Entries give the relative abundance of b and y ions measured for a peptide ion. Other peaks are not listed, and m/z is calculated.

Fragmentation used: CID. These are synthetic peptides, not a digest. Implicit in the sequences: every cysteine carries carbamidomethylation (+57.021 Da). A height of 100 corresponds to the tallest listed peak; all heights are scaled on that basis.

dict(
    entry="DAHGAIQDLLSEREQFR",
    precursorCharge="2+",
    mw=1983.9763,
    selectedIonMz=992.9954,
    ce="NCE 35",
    msms=[
    (381.152,3,"b4"),
    (404.683,1,"b8++"),
    (450.246,4,"y3"),
    (452.189,5,"b5"),
    (517.767,2,"b10++"),
    (561.283,2,"b11++"),
    (565.273,6,"b6"),
    (579.289,5,"y4"),
    (589.320,3,"y9++"),
    (625.804,2,"b12++"),
    (693.331,7,"b7"),
    (735.390,8,"y5"),
    (767.405,2,"y12++"),
    (802.923,2,"y13++"),
    (808.358,15,"b8"),
    (831.434,6,"y14++"),
    (832.405,4,"b15++"),
    (864.432,3,"y6"),
    (899.963,14,"y15++"),
    (905.940,3,"b16++"),
    (921.442,3,"b9"),
    (935.482,100,"y16++"),
    (951.464,4,"y7"),
    (1034.526,4,"b10"),
    (1064.548,1,"y8"),
    (1177.632,26,"y9"),
    (1250.601,2,"b12"),
    (1535.745,3,"b14"),
    (1810.872,1,"b16")
]
)

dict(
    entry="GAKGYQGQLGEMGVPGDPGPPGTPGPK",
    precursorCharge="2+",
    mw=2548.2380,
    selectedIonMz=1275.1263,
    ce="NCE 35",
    msms=[
    (398.240,5,"y4"),
    (605.304,1,"b6"),
    (653.362,1,"y7"),
    (750.414,9,"y8"),
    (790.384,2,"b8"),
    (807.436,2,"y9"),
    (903.468,5,"b9"),
    (904.489,95,"y10"),
    (1076.537,1,"y12"),
    (1089.532,3,"b11"),
    (1173.590,33,"y13"),
    (1211.097,2,"y25++"),
    (1220.573,3,"b12"),
    (1329.680,3,"y15"),
    (1376.663,27,"b14"),
    (1460.720,2,"y16"),
    (1645.764,44,"b17"),
    (1646.784,100,"y18"),
    (1759.868,1,"y19")
]
)

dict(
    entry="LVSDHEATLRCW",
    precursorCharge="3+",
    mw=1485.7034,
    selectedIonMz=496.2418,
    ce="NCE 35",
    msms=[
    (213.160,11,"b2"),
    (365.128,2,"y2"),
    (368.184,2,"y5++"),
    (376.682,1,"b7++"),
    (427.206,1,"b8++"),
    (521.229,4,"y3"),
    (536.753,3,"y8++"),
    (594.267,2,"y9++"),
    (634.313,4,"y4"),
    (637.783,100,"y10++"),
    (641.814,4,"b11++"),
    (687.317,9,"y11++"),
    (735.361,5,"y5"),
    (806.398,4,"y6")
]
)

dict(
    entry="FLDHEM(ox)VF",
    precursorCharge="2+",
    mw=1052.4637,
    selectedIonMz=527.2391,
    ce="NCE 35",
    msms=[
    (166.086,25,"y1"),
    (261.160,4,"b2"),
    (265.155,11,"y2"),
    (395.165,9,"b6++"),
    (412.190,2,"y3"),
    (444.700,48,"b7++"),
    (453.705,2,"y7++"),
    (513.246,3,"b4"),
    (642.288,3,"b5"),
    (678.292,1,"y5"),
    (789.324,31,"b6"),
    (793.319,14,"y6"),
    (888.392,100,"b7"),
    (906.403,2,"y7")
]
)

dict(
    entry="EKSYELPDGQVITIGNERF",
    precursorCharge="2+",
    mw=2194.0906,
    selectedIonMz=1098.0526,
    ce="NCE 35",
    msms=[
    (322.187,1,"y2"),
    (508.240,2,"b4"),
    (565.273,1,"y4"),
    (622.294,32,"y5"),
    (623.801,5,"b11++"),
    (637.283,1,"b5"),
    (723.373,1,"y13++"),
    (730.867,1,"b13++"),
    (735.378,9,"y6"),
    (750.367,11,"b6"),
    (787.409,1,"b14++"),
    (836.426,41,"y7"),
    (937.463,3,"b17++"),
    (949.510,18,"y8"),
    (962.447,29,"b8"),
    (969.484,8,"y17++"),
    (1015.513,10,"b18++"),
    (1019.468,2,"b9"),
    (1033.531,25,"y18++"),
    (1048.579,15,"y9"),
    (1147.527,2,"b10"),
    (1176.637,2,"y10"),
    (1233.659,52,"y11"),
    (1246.595,4,"b11"),
    (1348.686,5,"y12"),
    (1359.679,12,"b12"),
    (1445.738,100,"y13"),
    (1460.727,3,"b13"),
    (1558.822,18,"y14"),
    (1573.811,14,"b14"),
    (1687.865,9,"y15"),
    (1850.928,3,"y16"),
    (1937.960,2,"y17")
]
)

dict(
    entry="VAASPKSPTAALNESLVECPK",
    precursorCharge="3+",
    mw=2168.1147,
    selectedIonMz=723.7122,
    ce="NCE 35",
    msms=[
    (242.150,2,"b3"),
    (244.166,7,"y2"),
    (329.182,4,"b4"),
    (404.196,55,"y3"),
    (455.753,2,"b10++"),
    (491.272,17,"b11++"),
    (533.239,46,"y4"),
    (538.258,8,"y9++"),
    (547.814,19,"b12++"),
    (554.330,2,"b6"),
    (594.800,4,"y10++"),
    (604.835,7,"b13++"),
    (630.319,2,"y11++"),
    (632.307,65,"y5"),
    (641.362,3,"b7"),
    (669.357,51,"b14++"),
    (712.873,30,"b15++"),
    (716.361,2,"y13++"),
    (745.391,21,"y6"),
    (764.887,1,"y14++"),
    (769.415,34,"b16++"),
    (808.403,1,"y15++"),
    (818.949,51,"b17++"),
    (832.423,40,"y7"),
    (839.462,3,"b9"),
    (872.451,1,"y16++"),
    (883.470,100,"b18++"),
    (910.499,4,"b10"),
    (920.977,3,"y17++"),
    (961.466,12,"y8"),
    (963.485,31,"b19++"),
    (964.493,22,"y18++"),
    (981.536,14,"b11"),
    (1000.012,3,"y19++"),
    (1012.012,2,"b20++"),
    (1075.509,18,"y9"),
    (1094.620,8,"b12"),
    (1188.593,2,"y10")
]
)

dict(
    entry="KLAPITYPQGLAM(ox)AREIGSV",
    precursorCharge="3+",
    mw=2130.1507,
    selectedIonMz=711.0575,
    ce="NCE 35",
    msms=[
    (262.140,3,"y3"),
    (313.223,1,"b3"),
    (375.224,2,"y4"),
    (410.276,1,"b4"),
    (475.242,2,"y9++"),
    (504.266,1,"y5"),
    (523.360,2,"b5"),
    (531.784,1,"y10++"),
    (535.306,1,"b10++"),
    (560.295,2,"y11++"),
    (591.848,7,"b11++"),
    (624.408,10,"b6"),
    (627.366,10,"b12++"),
    (660.367,6,"y6"),
    (672.851,24,"y13++"),
    (700.884,3,"b13++"),
    (731.405,4,"y7"),
    (736.403,8,"b14++"),
    (754.382,3,"y14++"),
    (787.471,7,"b7"),
    (804.906,2,"y15++"),
    (814.453,9,"b15++"),
    (861.448,2,"y16++"),
    (878.440,17,"y8"),
    (884.524,1,"b8"),
    (909.975,4,"y17++"),
    (935.516,100,"b17++"),
    (945.493,1,"y18++"),
    (949.477,5,"y9"),
    (964.027,36,"b18++"),
    (1002.035,1,"y19++"),
    (1007.543,32,"b19++"),
    (1012.583,2,"b9"),
    (1119.583,1,"y11"),
    (1182.688,1,"b11")
]
)

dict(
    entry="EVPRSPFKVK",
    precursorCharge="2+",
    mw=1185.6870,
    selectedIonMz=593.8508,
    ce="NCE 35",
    msms=[
    (229.118,6,"b2"),
    (246.181,15,"y2"),
    (353.218,1,"y6++"),
    (374.276,5,"y3"),
    (407.216,11,"b7++"),
    (471.264,20,"b8++"),
    (479.795,64,"y8++"),
    (482.272,6,"b4"),
    (520.798,100,"b9++"),
    (521.345,32,"y4"),
    (529.329,56,"y9++"),
    (569.304,11,"b5"),
    (618.397,4,"y5"),
    (666.357,2,"b6"),
    (705.429,6,"y6"),
    (813.425,22,"b7"),
    (941.520,43,"b8"),
    (958.583,19,"y8"),
    (1040.589,37,"b9"),
    (1057.652,9,"y9")
]
)

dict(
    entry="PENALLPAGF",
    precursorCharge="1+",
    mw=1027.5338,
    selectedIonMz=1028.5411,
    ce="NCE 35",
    msms=[
    (341.146,7,"b3"),
    (391.198,8,"y4"),
    (412.183,11,"b4"),
    (504.282,13,"y5"),
    (525.267,16,"b5"),
    (617.366,1,"y6"),
    (638.351,100,"b6"),
    (735.404,3,"b7"),
    (802.446,2,"y8"),
    (806.441,11,"b8"),
    (863.462,10,"b9")
]
)

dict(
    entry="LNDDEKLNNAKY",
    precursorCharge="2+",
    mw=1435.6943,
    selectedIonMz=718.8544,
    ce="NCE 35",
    msms=[
    (228.134,5,"b2"),
    (310.176,19,"y2"),
    (343.161,7,"b3"),
    (358.167,2,"b6++"),
    (381.213,7,"y3"),
    (414.709,1,"b7++"),
    (458.188,16,"b4"),
    (471.730,1,"b8++"),
    (490.264,7,"y8++"),
    (495.256,10,"y4"),
    (528.751,3,"b9++"),
    (547.777,10,"y9++"),
    (564.270,11,"b10++"),
    (587.231,19,"b5"),
    (605.291,19,"y10++"),
    (609.299,22,"y5"),
    (628.318,55,"b11++"),
    (662.312,26,"y11++"),
    (722.383,2,"y6"),
    (828.410,21,"b7"),
    (850.478,23,"y7"),
    (942.453,14,"b8"),
    (979.521,31,"y8"),
    (1056.496,13,"b9"),
    (1094.548,17,"y9"),
    (1127.533,100,"b10"),
    (1209.575,16,"y10"),
    (1255.628,2,"b11"),
    (1323.618,1,"y11")
]
)